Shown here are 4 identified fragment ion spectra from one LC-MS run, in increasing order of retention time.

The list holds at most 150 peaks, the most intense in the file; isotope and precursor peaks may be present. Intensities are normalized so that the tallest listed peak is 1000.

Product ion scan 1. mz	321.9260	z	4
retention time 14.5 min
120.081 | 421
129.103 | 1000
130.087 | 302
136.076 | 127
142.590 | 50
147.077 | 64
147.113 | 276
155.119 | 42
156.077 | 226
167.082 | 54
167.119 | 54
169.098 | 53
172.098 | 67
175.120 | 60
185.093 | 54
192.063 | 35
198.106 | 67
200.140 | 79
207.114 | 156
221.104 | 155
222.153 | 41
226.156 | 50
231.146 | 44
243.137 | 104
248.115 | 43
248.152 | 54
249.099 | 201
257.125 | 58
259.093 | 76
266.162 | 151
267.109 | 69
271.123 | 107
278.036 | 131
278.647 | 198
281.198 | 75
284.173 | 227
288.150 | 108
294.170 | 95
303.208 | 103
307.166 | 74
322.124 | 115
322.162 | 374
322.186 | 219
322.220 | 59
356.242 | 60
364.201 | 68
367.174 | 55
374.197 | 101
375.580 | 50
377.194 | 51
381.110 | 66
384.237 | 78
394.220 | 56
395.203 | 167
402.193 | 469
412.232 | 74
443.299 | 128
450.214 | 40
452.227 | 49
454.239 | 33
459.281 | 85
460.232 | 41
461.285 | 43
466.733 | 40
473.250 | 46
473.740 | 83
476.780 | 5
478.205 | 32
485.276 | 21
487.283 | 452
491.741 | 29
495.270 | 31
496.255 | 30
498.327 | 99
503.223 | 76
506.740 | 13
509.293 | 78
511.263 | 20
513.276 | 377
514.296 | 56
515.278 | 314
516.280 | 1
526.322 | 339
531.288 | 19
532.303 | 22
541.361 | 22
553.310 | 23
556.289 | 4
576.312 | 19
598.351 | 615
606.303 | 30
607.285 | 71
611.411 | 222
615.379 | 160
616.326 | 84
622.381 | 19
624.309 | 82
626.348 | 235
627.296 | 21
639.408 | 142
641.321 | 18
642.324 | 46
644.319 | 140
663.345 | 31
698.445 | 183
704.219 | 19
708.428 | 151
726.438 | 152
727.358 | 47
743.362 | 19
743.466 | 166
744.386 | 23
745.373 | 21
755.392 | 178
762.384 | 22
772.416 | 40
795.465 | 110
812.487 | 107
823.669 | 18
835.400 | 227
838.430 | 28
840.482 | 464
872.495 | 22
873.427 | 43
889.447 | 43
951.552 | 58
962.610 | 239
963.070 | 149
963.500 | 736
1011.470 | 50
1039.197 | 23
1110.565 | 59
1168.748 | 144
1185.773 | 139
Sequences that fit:
#1 KMRNLETQHK: good
PTMs: none; Precursor error: -1.5 ppm; Protein's organism: Homo sapiens
Interpreted peaks: y1-H2O 129.103, y1-NH3 130.087, y2²⁺ 142.590, y1 147.113, y3-NH3²⁺ 198.106, y2-H2O 266.162, y2 284.173, y3-H2O 394.220, y3-NH3 395.203, y3 412.232, y4-H2O 495.270, y4-NH3 496.255, y4 513.276, y5-H2O 624.309, b5-NH3 626.348, y5 642.324, b6-NH3 755.392, b6 772.416

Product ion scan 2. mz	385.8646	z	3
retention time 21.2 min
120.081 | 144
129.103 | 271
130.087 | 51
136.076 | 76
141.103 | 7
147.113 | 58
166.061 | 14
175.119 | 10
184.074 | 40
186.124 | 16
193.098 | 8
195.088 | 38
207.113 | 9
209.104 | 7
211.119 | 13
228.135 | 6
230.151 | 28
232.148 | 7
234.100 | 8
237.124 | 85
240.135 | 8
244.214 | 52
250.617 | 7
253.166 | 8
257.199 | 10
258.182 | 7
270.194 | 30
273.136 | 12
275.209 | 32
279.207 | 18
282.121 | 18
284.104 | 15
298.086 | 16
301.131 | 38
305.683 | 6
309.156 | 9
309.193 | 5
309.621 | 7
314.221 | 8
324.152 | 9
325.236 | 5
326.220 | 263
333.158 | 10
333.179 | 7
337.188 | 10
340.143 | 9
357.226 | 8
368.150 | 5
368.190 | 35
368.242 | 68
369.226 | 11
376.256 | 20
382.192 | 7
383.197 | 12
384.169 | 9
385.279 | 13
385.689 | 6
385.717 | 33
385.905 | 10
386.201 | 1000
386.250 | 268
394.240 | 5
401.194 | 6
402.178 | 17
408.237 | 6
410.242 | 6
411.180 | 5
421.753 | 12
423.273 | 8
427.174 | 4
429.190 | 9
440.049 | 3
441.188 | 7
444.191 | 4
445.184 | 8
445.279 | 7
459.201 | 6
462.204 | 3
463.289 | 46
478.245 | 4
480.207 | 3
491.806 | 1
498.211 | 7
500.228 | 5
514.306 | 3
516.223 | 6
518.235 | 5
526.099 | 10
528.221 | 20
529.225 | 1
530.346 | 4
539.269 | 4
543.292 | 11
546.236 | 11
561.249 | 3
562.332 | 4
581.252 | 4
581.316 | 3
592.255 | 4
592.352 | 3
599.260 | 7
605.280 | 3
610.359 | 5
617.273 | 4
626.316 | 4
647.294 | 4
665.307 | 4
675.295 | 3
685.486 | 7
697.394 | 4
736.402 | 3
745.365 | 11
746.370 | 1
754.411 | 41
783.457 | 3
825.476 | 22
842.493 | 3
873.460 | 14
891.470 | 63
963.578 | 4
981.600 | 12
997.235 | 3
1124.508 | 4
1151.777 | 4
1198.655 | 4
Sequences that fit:
#1 TYHGSFSTKK: firm
PTMs: none; Precursor error: -0.0 ppm; Protein's organism: Homo sapiens
Interpreted peaks: imm F 120.081, y1-H2O 129.103, y1-NH3 130.087, imm Y 136.076, y1 147.113, y4²⁺ 232.148, a2 237.124, y2-H2O 257.199, y2-NH3 258.182, y2 275.209, int(HGS) 282.121, y5²⁺ 305.683, y3 376.256, b3-H2O 384.169, b3 402.178, int(HGSF) 429.190, int(YHGS) 445.184, y4-H2O 445.279, b4 459.201, y4 463.289, a5 518.235, b5-H2O 528.221, b5-H2O iso1 529.225, b5 546.236, y5-H2O 592.352, y5 610.359, b6-H2O 675.295, y6 697.394, y7-H2O 736.402, y7 754.411, y8-H2O 873.460, y8 891.470

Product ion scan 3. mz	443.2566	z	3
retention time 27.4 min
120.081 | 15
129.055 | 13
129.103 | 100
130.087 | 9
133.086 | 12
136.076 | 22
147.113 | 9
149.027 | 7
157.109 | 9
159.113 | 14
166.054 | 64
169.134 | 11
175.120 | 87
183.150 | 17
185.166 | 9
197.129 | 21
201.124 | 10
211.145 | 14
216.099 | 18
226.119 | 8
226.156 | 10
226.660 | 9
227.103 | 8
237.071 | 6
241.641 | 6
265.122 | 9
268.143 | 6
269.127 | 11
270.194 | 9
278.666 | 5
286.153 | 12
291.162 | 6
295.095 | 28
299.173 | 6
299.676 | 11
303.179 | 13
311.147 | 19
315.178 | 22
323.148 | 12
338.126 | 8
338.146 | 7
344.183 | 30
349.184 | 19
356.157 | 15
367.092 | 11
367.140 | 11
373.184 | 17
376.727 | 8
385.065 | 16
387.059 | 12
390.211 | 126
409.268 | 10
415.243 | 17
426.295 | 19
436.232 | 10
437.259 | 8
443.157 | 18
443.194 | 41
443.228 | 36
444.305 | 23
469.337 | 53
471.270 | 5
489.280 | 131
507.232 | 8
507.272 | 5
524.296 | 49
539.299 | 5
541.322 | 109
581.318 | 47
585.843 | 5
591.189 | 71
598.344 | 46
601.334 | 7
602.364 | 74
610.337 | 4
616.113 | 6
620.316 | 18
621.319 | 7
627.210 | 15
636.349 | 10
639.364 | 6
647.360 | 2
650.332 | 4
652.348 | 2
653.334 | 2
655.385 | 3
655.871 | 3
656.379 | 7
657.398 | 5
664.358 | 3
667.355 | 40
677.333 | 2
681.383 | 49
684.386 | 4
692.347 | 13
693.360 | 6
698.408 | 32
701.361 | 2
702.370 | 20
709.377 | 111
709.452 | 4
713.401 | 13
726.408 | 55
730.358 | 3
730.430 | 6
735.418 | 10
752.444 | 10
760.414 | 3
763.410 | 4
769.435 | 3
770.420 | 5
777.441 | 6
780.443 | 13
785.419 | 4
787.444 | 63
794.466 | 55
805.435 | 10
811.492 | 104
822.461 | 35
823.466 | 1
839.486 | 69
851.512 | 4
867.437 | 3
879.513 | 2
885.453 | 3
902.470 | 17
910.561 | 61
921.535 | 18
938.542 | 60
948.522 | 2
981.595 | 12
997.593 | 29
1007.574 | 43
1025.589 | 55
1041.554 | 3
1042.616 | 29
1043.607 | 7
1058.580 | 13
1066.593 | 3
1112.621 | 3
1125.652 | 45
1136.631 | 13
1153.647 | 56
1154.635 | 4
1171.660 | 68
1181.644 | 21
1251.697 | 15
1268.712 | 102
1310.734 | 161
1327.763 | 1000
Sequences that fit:
#1 RLRDGQLVSQR: firm
PTMs: none; Precursor error: -0.0 ppm; Protein's organism: Homo sapiens
Interpreted peaks: y1-H2O 157.109, y1 175.120, b2 270.194, y2-NH3 286.153, b5-NH3²⁺ 291.162, int(GQL) 299.173, b5²⁺ 299.676, y2 303.179, y3-NH3 373.184, y3 390.211, b3-NH3 409.268, b3 426.295, parent-H2O³⁺ 437.259, y4-H2O 471.270, y4 489.280, b4-NH3 524.296, b4 541.322, b5-NH3 581.318, b5 598.344, y5 602.364, a6 698.408, b6-NH3 709.377, y6-NH3 713.401, b6 726.408, y6 730.430, y7-H2O 769.435, y7-NH3 770.420, y7 787.444, a7 811.492, b7-NH3 822.461, b7-NH3 iso1 823.466, b7 839.486, y8-NH3 885.453, y8 902.470, b8-NH3 921.535, a9 997.593, b9-H2O 1007.574, b9 1025.589, y9-NH3 1041.554, y9 1058.580, a10 1125.652, b10-NH3 1136.631, b10 1153.647, y10-NH3 1154.635, y10 1171.660, parent 1327.763

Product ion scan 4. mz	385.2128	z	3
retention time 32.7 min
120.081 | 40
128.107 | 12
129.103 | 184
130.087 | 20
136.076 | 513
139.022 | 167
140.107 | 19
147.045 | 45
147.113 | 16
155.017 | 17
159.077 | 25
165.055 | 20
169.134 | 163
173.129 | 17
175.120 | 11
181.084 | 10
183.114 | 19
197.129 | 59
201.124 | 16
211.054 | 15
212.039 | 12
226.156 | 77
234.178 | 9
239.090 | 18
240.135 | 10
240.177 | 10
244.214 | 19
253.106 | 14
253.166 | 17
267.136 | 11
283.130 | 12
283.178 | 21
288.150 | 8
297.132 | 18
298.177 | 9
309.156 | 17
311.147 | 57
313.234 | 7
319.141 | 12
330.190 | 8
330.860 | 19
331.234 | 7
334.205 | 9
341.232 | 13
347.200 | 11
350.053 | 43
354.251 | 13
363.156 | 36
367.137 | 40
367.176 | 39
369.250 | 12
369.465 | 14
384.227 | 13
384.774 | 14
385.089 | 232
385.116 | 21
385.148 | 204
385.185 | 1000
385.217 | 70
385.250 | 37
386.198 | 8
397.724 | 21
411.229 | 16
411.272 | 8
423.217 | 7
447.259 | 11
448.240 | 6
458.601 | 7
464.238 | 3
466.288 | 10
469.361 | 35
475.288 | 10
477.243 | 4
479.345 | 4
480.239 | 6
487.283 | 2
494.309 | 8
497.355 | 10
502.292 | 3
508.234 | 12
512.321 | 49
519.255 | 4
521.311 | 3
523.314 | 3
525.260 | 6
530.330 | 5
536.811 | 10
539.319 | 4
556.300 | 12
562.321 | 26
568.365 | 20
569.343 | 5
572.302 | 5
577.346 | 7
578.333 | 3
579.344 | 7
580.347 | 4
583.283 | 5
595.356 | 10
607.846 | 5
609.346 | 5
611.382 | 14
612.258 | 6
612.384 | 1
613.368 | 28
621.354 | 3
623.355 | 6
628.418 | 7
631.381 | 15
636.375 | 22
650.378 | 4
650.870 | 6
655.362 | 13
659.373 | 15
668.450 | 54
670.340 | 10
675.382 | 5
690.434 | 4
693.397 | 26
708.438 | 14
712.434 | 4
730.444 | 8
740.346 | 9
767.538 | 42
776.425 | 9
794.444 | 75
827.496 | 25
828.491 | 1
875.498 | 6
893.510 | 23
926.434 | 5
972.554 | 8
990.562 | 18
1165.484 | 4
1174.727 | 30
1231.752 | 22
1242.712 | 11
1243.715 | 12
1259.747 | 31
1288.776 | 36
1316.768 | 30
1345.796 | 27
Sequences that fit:
#1 YPVTGPKKTY: firm
PTMs: none; Precursor error: -1.2 ppm; Protein's organism: Homo sapiens
Interpreted peaks: imm Y 136.076, y2 283.130, int(GPK) 283.178, int(PVT) 298.177, y9³⁺ 330.860, y6²⁺ 347.200, int(PKK) 354.251, int(TGPK) 384.227, parent³⁺ 385.217, y7²⁺ 397.724, y3 411.229, int(GPKK) 411.272, y8²⁺ 447.259, y4-H2O 521.311, y4 539.319, int(PVTGPK) 580.347, y5 636.375, y6-H2O 675.382, y6 693.397, y7-H2O 776.425, y7 794.444, y8-H2O 875.498, y8 893.510, b9 972.554, y9 990.562

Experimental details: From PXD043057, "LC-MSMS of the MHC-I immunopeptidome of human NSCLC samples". Sample species: Homo sapiens. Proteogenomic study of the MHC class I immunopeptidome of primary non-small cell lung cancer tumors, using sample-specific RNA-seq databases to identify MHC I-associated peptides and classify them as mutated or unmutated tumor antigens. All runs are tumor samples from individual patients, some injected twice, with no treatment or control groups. Sample conditions: material: lung tumor tissue; clinical group: non-small cell lung carcinoma; extract: MHC class I immunoprecipitation (W6/32), eluted peptides. Enzyme: none (no digestion step). MS/MS acquired on orbitrap.